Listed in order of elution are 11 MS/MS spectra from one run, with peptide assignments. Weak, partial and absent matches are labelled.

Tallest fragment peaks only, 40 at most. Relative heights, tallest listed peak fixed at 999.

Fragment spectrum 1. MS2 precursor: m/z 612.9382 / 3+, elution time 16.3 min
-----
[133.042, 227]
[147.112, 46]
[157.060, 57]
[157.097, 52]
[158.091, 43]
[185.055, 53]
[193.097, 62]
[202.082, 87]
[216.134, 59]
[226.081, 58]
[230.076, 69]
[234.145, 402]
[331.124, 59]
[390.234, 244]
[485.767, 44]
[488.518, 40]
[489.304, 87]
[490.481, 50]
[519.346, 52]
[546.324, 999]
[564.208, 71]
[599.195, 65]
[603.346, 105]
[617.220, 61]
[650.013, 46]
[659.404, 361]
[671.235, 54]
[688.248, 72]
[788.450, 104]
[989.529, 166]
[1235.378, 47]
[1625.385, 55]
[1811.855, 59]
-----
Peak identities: immonium C(cam) = 133.04; y(1) = 147.11; internal GV = 157.10; a(2) = 202.08; y(2)-H2O = 216.13; b(2) = 230.08; y(2) = 234.15; internal SNE = 331.12; y(4) = 390.23; y(5) = 489.30; y(6) = 546.32; b(6)-H2O = 599.20; b(6) = 617.22; y(7) = 659.40; b(7)-NH3 = 671.24; b(7) = 688.25; y(8) = 788.45; y(10) = 989.53
Plausible peptides:
1. [Carbamidomethyl]-GDNGDTAC[Carbamidomethyl]SNEIGVGVSK, probability 0.65

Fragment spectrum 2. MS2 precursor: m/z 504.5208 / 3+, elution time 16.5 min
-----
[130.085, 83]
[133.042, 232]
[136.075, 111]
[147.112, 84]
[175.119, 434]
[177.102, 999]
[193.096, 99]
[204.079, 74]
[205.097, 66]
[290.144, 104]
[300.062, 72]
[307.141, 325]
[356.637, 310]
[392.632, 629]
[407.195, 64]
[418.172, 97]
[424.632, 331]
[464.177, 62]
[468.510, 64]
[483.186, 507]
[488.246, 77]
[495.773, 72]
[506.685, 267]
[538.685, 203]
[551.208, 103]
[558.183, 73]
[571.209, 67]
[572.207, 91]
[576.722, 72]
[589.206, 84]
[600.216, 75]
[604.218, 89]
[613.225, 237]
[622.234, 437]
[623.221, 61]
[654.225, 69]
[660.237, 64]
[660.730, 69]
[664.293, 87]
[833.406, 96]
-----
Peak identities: y(1)-NH3 = 130.09; immonium C(cam) = 133.04; y(1) = 147.11; a(2) = 177.10; b(2) = 205.10; y(2) = 307.14; y(3)-H2O = 418.17; parent-CH4SO^3 = 483.19; y(4) = 551.21; y(11)^2 = 654.23; y(5) = 664.29
Plausible peptides:
1. GFM[Oxidation]TNGADIDEC[Carbamidomethyl]K + a calcium ion in place of two protons (+37.947 Da) (site open), probability 0.40

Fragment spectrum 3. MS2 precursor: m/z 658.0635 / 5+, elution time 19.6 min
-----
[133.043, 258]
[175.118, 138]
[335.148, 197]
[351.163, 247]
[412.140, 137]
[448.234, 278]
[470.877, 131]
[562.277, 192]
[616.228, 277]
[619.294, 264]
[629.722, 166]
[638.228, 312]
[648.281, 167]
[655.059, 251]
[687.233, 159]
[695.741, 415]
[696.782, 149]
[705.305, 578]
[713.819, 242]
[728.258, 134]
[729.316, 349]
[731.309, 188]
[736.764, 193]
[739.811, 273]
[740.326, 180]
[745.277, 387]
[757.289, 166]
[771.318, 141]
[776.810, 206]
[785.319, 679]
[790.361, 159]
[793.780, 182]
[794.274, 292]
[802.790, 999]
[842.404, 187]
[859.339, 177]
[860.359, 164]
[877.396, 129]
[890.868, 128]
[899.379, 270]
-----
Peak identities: a(1) = 133.04; y(1) = 175.12; y(2) = 335.15; b(3) = 412.14; y(3) = 448.23; y(4) = 562.28; b(5) = 616.23; y(5) = 619.29; y(11)-NH3^2 = 629.72; y(11)^2 = 638.23; y(12)-NH3^2 = 687.23; y(12)^2 = 695.74; b(12)-NH3^2 = 696.78; b(12)^2 = 705.31; b(6) = 729.32; y(13)-NH3^2 = 736.76; y(13)^2 = 745.28; b(13)-NH3^2 = 776.81; b(13)^2 = 785.32; y(7) = 790.36; y(14)-H2O^2 = 793.78; y(14)-NH3^2 = 794.27; y(14)^2 = 802.79; b(7) = 842.40; y(15)^2 = 859.34; y(8)-NH3 = 860.36; y(8) = 877.40; b(15)-NH3^2 = 890.87; b(15)^2 = 899.38
Plausible peptides:
1. C[Carbamidomethyl]NHGFILSHNNDC[Carbamidomethyl]IDVDEC[Carbamidomethyl]ASGNGNLC[Carbamidomethyl]R with a potassium ion in place of a proton (+37.956 Da); the site is not settled, probability 0.90

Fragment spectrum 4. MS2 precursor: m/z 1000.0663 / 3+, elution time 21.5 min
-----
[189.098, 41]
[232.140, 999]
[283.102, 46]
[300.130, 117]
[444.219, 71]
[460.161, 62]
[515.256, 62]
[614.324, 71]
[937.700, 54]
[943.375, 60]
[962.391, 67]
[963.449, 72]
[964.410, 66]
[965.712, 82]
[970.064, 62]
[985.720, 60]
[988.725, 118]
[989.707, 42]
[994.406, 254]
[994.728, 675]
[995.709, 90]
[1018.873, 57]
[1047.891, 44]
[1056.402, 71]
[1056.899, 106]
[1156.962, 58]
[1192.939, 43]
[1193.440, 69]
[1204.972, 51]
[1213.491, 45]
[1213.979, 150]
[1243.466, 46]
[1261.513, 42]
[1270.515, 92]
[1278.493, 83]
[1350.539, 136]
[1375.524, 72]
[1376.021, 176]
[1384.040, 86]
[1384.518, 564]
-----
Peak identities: y(2) = 232.14; b(3)-NH3 = 283.10; b(3) = 300.13; y(4) = 444.22; b(4) = 460.16; y(5) = 515.26; y(6) = 614.32; y(9) = 963.45; y(17)-H2O^2 = 1018.87; y(18)-NH3^2 = 1047.89; y(18)^2 = 1056.40; y(18)^2 iso1 = 1056.90; y(21)-NH3^2 = 1204.97; y(22)-NH3^2 = 1261.51
Plausible peptides:
1. NGQC[Carbamidomethyl]INTVGSFQC[Carbamidomethyl]QC[Carbamidomethyl]NEGYEVAPDGR with a calcium ion in place of two protons (+37.947 Da); the site is not settled, probability 0.40

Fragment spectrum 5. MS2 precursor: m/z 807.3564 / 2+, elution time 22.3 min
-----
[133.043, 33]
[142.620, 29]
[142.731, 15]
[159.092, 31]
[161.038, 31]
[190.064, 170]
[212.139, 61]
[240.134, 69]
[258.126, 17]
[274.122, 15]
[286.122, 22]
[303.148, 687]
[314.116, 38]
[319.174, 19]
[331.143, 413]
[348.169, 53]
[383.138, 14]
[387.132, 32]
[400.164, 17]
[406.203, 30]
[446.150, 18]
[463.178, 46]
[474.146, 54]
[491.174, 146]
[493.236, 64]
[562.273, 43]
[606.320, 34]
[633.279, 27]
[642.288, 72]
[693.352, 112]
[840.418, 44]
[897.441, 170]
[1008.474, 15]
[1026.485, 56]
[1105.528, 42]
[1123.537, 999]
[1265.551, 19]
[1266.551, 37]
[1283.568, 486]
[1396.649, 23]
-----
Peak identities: immonium C(cam) = 133.04; a(1) = 190.06; internal LC[Carbamidomethyl] = 274.12; a(2) = 303.15; y(3) = 319.17; b(2) = 331.14; internal C[Carbamidomethyl]PE = 387.13; y(4) = 406.20; a(3) = 463.18; b(3) = 491.17; y(5) = 493.24; y(11)^2 = 562.27; y(6) = 606.32; y(12)-H2O^2 = 633.28; y(12)^2 = 642.29; y(7) = 693.35; y(8) = 840.42; y(9) = 897.44; y(10)-H2O = 1008.47; y(10) = 1026.49; y(11)-H2O = 1105.53; y(11) = 1123.54; y(12)-H2O = 1265.55; y(12)-NH3 = 1266.55; y(12) = 1283.57; y(13) = 1396.65
Plausible peptides:
1. [Carbamidomethyl]-C[Carbamidomethyl]LC[Carbamidomethyl]PEGFSLSSSGR, probability 0.65

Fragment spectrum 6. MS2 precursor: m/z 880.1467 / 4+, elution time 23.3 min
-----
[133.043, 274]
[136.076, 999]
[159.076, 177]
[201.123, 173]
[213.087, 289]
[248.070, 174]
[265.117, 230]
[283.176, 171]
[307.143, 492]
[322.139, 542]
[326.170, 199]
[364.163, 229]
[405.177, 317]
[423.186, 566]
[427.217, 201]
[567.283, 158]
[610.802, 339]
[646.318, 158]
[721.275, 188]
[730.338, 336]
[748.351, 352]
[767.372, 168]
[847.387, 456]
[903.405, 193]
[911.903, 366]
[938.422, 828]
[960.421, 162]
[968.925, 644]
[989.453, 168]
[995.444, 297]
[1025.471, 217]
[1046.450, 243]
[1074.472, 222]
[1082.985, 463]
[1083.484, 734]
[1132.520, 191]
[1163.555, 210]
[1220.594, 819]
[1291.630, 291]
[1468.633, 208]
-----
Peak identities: immonium C(cam) = 133.04; immonium Y = 136.08; b(2) = 159.08; internal PD = 213.09; internal SC[Carbamidomethyl] = 248.07; internal YT = 265.12; internal PK[Carbamidomethyl] = 283.18; y(2) = 307.14; b(3) = 322.14; internal PDI = 326.17; b(4)-H2O = 405.18; b(4) = 423.19; internal TPDI = 427.22; y(9)^2 = 610.80; y(10)^2 = 646.32; b(7)-H2O = 730.34; b(7) = 748.35; y(12)^2 = 767.37; y(13)^2 = 847.39; y(14)-NH3^2 = 903.41; y(14)^2 = 911.90; y(7) = 938.42; y(15)-NH3^2 = 960.42; y(15)^2 = 968.93; b(10)-H2O = 989.45; y(16)^2 = 1025.47; y(17)-NH3^2 = 1074.47; y(17)^2 = 1082.99; y(17)^2 iso1 = 1083.48; y(18)^2 = 1132.52; y(9) = 1220.59; y(10) = 1291.63; b(14) = 1468.63
Plausible peptides:
1. TGYTPDITGTSC[Carbamidomethyl]VDLNEC[Carbamidomethyl]NQAPK[Carbamidomethyl]PC[Carbamidomethyl]NFIC[Carbamidomethyl]K, probability 0.70

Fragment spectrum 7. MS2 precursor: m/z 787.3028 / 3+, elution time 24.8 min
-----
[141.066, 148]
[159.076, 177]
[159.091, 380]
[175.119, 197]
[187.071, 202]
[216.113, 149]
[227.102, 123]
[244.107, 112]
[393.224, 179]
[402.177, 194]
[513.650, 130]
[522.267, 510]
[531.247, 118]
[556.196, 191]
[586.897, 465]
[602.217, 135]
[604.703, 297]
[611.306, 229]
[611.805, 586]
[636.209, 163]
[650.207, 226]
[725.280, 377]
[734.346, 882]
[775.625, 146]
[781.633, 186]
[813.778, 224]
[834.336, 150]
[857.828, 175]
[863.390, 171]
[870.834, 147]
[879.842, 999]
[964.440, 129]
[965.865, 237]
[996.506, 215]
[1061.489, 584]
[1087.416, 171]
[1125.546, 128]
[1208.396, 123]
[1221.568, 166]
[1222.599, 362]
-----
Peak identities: a(2) = 159.08; immonium W = 159.09; y(1) = 175.12; b(2) = 187.07; internal GW-CO = 216.11; internal EP = 227.10; internal GW = 244.11; y(3) = 393.22; y(4) = 522.27; y(9)^2 = 531.25; b(6) = 602.22; y(18)^3 = 725.28; y(6) = 734.35; parent-NH3^3 = 781.63; y(7) = 863.39; y(14)-H2O^2 = 870.83; y(14)^2 = 879.84; y(8) = 964.44; y(16)^2 = 965.87; y(9) = 1061.49; y(18)^2 = 1087.42
Plausible peptides:
1. GEGWGDPC[Carbamidomethyl]ELC[Carbamidomethyl]PTEPDEAFR and a potassium ion in place of a proton (+37.956 Da), position not fixed by the fragments, probability 0.90

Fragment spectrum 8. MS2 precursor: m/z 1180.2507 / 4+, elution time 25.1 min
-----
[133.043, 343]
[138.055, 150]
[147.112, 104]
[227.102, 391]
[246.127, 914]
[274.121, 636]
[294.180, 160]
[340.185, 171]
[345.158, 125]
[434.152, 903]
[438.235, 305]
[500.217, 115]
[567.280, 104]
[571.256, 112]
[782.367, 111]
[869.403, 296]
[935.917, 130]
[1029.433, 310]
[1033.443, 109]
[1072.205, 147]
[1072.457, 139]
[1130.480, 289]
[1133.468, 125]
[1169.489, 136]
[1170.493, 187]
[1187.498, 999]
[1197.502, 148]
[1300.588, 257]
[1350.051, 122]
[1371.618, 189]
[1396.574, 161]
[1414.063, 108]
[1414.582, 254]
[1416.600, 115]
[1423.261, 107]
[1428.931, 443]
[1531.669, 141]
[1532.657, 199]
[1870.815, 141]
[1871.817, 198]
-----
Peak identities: a(1) = 133.04; y(1) = 147.11; internal PE = 227.10; a(2) = 246.13; b(2) = 274.12; y(2) = 294.18; internal PEI = 340.19; internal IC[Carbamidomethyl]A = 345.16; b(3) = 434.15; y(4) = 438.24; internal PEIC[Carbamidomethyl] = 500.22; y(5) = 567.28; internal PEIC[Carbamidomethyl]A = 571.26; y(7) = 782.37; y(8) = 869.40; y(17)^2 = 935.92; y(9) = 1029.43; y(10) = 1130.48; y(11)-H2O = 1169.49; y(11)-H2O iso1 = 1170.49; y(11) = 1187.50; y(12) = 1300.59; y(13) = 1371.62; y(36)^3 = 1396.57; y(37)^3 = 1428.93; y(14) = 1531.67; y(17) = 1870.82; y(17) iso1 = 1871.82
Plausible peptides:
1. C[Carbamidomethyl]IC[Carbamidomethyl]PPGYSLQNEKC[Carbamidomethyl]EDIDEC[Carbamidomethyl]VEEPEIC[Carbamidomethyl]ALGTC[Carbamidomethyl]SNTEGSFK with a sodium ion in place of a proton (+21.982 Da) (unlocalised), probability 0.40

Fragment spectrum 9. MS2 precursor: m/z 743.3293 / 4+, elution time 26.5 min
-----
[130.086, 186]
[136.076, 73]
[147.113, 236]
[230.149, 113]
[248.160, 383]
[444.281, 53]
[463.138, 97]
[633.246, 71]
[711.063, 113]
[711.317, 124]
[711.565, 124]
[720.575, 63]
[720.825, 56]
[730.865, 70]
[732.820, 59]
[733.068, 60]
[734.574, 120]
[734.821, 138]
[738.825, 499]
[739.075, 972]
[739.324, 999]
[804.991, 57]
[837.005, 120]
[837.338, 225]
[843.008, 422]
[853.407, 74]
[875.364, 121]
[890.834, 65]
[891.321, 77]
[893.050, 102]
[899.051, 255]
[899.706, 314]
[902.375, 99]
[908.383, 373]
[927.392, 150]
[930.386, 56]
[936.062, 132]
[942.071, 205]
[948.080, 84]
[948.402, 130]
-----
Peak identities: y(1)-NH3 = 130.09; immonium Y = 136.08; y(1) = 147.11; y(2)-H2O = 230.15; y(2) = 248.16; y(4) = 444.28; y(24)^4 = 711.06; y(24)^4 iso1 = 711.32; y(24)^4 iso2 = 711.57; y(13)^2 = 730.87; parent-H2O^4 = 738.83; parent-NH3^4 = 739.08; parent-NH3^4 iso1 = 739.32; y(15)^2 = 853.41
Plausible peptides:
1. EGYC[Carbamidomethyl]FTEVLQNMC[Carbamidomethyl]QIGSSNRNPVTK with a potassium ion in place of a proton (+37.956 Da) (unlocalised), probability 0.40

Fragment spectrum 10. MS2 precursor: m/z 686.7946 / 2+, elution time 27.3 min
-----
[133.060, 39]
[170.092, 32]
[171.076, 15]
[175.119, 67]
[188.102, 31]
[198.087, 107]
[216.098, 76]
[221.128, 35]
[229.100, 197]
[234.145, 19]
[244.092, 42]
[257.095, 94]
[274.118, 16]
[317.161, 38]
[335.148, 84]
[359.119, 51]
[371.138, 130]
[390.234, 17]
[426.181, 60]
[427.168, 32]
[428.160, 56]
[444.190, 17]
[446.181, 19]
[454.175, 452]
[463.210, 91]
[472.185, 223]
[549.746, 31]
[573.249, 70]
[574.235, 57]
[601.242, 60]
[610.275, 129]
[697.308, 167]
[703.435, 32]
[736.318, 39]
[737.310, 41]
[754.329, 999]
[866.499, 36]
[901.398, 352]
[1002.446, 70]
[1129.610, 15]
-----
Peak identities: y(1) = 175.12; y(2) = 335.15; b(3) = 371.14; a(4) = 444.19; y(3)-NH3 = 446.18; b(4)-H2O = 454.18; y(3) = 463.21; b(4) = 472.19; b(5)-H2O = 601.24; y(4) = 610.28; y(5) = 697.31; y(6)-H2O = 736.32; y(6) = 754.33; y(7) = 901.40; y(8) = 1002.45
Plausible peptides:
1. C[Carbamidomethyl]IN[Ammonia-loss]TFGSFQC[Carbamidomethyl]R, probability 0.70

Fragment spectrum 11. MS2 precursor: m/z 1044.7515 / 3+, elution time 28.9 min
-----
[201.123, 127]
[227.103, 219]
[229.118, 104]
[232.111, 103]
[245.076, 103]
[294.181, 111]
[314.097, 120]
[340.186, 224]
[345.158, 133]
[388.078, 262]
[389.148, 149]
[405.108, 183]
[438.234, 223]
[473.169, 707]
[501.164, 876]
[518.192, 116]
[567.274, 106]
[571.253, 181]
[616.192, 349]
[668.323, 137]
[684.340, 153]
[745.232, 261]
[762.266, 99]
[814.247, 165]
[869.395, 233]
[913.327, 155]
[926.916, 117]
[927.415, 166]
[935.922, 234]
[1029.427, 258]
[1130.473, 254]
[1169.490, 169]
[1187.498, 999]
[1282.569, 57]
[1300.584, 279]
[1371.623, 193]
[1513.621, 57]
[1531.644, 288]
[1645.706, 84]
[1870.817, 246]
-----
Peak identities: internal DI-CO = 201.12; internal EP = 227.10; internal DI = 229.12; internal ED = 245.08; y(2) = 294.18; internal PEI = 340.19; internal IC[Carbamidomethyl]A = 345.16; b(3) = 388.08; internal EC[Carbamidomethyl]V = 389.15; internal DEC[Carbamidomethyl] = 405.11; y(4) = 438.23; a(4) = 473.17; b(4) = 501.16; internal IDEC[Carbamidomethyl] = 518.19; y(5) = 567.27; internal PEIC[Carbamidomethyl]A = 571.25; b(5) = 616.19; y(6) = 668.32; internal PEIC[Carbamidomethyl]AL = 684.34; b(6) = 745.23; y(8) = 869.40; y(17)-H2O^2 = 926.92; y(17)-NH3^2 = 927.42; y(17)^2 = 935.92; y(9) = 1029.43; y(10) = 1130.47; y(11)-H2O = 1169.49; y(11) = 1187.50; y(12)-H2O = 1282.57; y(12) = 1300.58; y(13) = 1371.62; y(14)-H2O = 1513.62; y(14) = 1531.64; y(17) = 1870.82
Plausible peptides:
1. C[Pyro-carbamidomethyl]EDIDEC[Carbamidomethyl]VEEPEIC[Carbamidomethyl]ALGTC[Carbamidomethyl]SNTEGSFK, probability 0.70

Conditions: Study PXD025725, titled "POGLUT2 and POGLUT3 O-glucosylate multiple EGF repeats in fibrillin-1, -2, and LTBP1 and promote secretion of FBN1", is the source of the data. Sample from Homo sapiens. The protease used was trypsin. MS/MS on Q Exactive, fragmentation by HCD.